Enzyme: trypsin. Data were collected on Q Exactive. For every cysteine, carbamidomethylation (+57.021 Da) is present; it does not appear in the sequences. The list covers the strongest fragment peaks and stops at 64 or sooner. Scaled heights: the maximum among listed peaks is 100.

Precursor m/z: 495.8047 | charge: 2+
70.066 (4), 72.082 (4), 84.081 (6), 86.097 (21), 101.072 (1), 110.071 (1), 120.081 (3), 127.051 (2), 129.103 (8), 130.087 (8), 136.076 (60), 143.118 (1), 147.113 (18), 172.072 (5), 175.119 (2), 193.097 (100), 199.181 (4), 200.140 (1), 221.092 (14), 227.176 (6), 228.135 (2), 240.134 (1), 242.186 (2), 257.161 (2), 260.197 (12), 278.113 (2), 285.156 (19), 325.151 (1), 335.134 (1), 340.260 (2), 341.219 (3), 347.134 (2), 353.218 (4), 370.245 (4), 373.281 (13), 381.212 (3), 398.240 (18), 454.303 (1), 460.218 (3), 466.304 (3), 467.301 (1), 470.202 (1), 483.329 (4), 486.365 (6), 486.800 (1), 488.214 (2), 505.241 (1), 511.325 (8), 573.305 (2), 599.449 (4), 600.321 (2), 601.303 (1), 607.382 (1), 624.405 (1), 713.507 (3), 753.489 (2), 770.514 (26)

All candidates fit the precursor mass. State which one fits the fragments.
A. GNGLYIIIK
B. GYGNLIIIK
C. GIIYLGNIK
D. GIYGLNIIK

The peptide is GYGNLIIIK (B).

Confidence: very likely
Peaks accounted for:
- 147.113: y1
- 260.197: y2
- 373.281: y3
- 486.365: y4
- 599.449: y5
- 770.514: y7
- 221.092: b2
- 278.113: b3
- 505.241: b5
- 129.103: y1-H2O
- 130.087: y1-NH3
- 242.186: y2-H2O
- 753.489: y7-NH3
- 488.214: b5-NH3
- 601.303: b6-NH3
- 193.097: a2
- 486.800: prec-H2O^2
- 172.072: int. GN
- 199.181: int. LI-CO
- 200.140: int. NL-CO
- 227.176: int. LI
- 228.135: int. NL
- 285.156: int. GNL
- 335.134: int. YGN
- 340.260: int. LII
- 341.219: int. NLI
- 398.240: int. GNLI
- 454.303: int. NLII
- 84.081: immonium K-NH3
- 86.097: immonium L/I
- 136.076: immonium Y